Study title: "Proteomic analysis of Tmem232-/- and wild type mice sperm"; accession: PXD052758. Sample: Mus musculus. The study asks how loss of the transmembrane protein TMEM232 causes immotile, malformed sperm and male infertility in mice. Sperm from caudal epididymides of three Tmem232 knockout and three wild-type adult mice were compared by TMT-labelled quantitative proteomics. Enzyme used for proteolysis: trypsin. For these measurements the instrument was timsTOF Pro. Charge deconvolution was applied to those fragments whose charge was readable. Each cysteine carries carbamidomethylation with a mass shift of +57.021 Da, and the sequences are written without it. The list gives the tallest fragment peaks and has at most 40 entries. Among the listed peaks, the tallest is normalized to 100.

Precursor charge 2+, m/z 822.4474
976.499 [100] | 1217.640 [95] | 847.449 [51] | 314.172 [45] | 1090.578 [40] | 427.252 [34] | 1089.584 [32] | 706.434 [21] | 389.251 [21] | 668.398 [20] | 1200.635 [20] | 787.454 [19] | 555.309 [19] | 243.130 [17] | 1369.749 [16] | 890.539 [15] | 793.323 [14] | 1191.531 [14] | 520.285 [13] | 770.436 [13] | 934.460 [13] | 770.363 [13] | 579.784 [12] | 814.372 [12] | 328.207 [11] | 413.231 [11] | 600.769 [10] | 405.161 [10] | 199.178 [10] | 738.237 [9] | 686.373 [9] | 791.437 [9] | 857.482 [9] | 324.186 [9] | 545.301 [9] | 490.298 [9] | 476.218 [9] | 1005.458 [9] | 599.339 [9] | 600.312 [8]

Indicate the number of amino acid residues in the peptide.
14 residues long.

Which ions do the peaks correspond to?
y3 +TLR 389.251
y4 +T 490.298
y7 +DEI 847.449
y8 +E 976.499
y9 +L 1089.584
y9++ 545.301
y10 +Q 1217.640
b3 +AEL 314.172
b4 +I 427.252
b5 +Q 555.309
b6 +L 668.398
y10-H2O++ 600.312
y9 iso1 1090.578

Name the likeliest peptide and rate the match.
AELIQLEDEITTLR
Match confidence: near certain, 99%

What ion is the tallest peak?
Peak at m/z 976.499, assigned y8: the last 8 residues (EDEITTLR), charge 1+.

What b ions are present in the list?
b3, b4, b5 and b6.